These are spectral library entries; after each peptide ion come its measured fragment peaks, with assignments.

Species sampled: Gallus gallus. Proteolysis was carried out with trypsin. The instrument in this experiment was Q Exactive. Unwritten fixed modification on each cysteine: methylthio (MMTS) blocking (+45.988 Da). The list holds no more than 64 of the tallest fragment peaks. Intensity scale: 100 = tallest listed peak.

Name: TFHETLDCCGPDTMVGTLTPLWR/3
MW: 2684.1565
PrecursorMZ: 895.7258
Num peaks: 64
104.053 9 M immonium
110.072 12 H immonium
120.081 16 F immonium
122.010 7
129.101 7
136.076 7
147.113 5
155.082 7 internal GP
157.118 9
159.087 6
169.113 7
175.119 20 y1
183.133 5
185.127 11
187.135 4
213.097 15
226.094 5
229.122 7
233.124 6
243.109 7
270.117 14
286.151 6
296.124 18 internal PDT-H2O
314.136 12 internal PDT
327.129 6
353.159 9
386.183 11 b3
448.216 5
515.225 9 b4
547.284 5
554.311 9 y4-NH3
571.332 39 y4
616.274 7 b5
628.353 6
664.327 9
672.384 36 y5
706.242 5 b12²⁺
710.349 13
729.355 8 b6
747.765 13 b13-H2O²⁺
756.770 22 b13²⁺
777.410 7
785.471 18 y6
838.407 13
844.380 16 b7
886.516 21 y7
925.525 13 y8-H2O
943.537 100 y8
951.464 10
971.995 8
993.367 9 b8
1024.597 9 y9-H2O
1042.609 48 y9
1057.058 41
1071.548 5
1117.052 7
1130.593 31
1142.364 12 b9
1173.634 11 y10
1199.392 25 b10
1216.614 17
1251.131 8
1274.671 4 y11
1494.509 7 b13-H2O
Conf.: 0.99

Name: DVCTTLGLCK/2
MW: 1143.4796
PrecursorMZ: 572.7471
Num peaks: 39
102.053 2
104.053 2
110.072 10
120.081 18
122.009 5
124.410 1
127.087 7
130.078 5
132.129 1
136.076 7
142.087 8
147.113 8 y1
157.134 2
159.092 4
166.062 2
171.113 3 internal LG
173.128 2
175.107 6 internal TT-CO
183.114 1
185.132 5
187.109 100 a2
191.117 1
199.181 2
201.123 2
203.103 2 internal TT
215.108 21
219.113 3
223.058 3
243.135 1
251.115 6
254.150 2 internal TLG-H2O
272.161 2 internal TLG
296.110 11 y2
316.080 2
334.088 6
409.195 4 y3
466.217 14 y4
680.344 7 y6
930.390 21 y8
Conf.: 0.99